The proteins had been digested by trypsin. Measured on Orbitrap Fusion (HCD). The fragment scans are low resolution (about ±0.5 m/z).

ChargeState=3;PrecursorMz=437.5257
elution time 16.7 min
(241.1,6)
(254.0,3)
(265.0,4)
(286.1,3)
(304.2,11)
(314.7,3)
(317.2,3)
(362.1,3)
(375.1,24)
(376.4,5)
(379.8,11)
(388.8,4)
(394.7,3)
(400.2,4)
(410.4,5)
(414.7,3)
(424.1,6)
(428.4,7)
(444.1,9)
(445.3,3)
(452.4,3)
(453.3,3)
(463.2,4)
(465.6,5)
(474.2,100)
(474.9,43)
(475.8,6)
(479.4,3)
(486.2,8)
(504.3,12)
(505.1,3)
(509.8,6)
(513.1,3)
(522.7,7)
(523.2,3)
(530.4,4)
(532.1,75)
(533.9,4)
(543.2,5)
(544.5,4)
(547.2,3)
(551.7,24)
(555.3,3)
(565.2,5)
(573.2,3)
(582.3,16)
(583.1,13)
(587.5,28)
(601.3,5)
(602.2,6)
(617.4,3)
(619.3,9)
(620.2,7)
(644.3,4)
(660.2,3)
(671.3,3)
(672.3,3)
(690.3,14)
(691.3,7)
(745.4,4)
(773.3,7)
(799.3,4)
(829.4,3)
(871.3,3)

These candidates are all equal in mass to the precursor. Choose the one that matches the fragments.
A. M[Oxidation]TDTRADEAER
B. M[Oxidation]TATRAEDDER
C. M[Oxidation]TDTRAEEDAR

A fits best.

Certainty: 0.99
Annotated peaks: y2 (304.2), y3 (375.1), y8^2+ (474.2), y4 (504.3), y9^2+ (532.1), y10^2+ (582.3), y5 (619.3), y6 (690.3), y6 isotope (691.3)